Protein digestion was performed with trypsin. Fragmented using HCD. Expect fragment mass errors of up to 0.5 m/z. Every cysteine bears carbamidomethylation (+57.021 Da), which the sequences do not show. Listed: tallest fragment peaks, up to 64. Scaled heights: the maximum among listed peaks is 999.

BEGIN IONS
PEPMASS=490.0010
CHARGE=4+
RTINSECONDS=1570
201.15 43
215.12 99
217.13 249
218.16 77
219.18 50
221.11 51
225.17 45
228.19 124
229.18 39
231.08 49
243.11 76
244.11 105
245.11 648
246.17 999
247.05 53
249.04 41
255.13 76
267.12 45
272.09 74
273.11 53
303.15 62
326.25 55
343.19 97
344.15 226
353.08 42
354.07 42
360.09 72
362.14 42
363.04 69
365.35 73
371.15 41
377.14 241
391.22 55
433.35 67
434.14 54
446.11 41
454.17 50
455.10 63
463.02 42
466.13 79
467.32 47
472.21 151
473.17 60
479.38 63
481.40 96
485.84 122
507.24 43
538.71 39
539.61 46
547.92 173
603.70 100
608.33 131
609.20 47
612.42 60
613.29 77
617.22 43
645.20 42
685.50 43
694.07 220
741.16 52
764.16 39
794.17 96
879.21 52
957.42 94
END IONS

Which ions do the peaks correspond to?
694.07 y10^2, 547.92 y8^2, 472.21 b4, 485.84 p-H2O^4, 603.70 y9-NH3^2 or y9-H2O^2, 343.19 a3, 794.17 y12^2, 957.42 y7, 466.13 y3, 613.29 y4, 479.38 y7^2, 303.15 y2, 473.17 b4 13C, 612.42 y9^2, 454.17 b4-H2O

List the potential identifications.
KLETVYEHSEQFYKR
ID confidence: 99%
Other candidates: none

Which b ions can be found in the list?
b4.

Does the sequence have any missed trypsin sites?
Uncut after K1 and K14; total 2.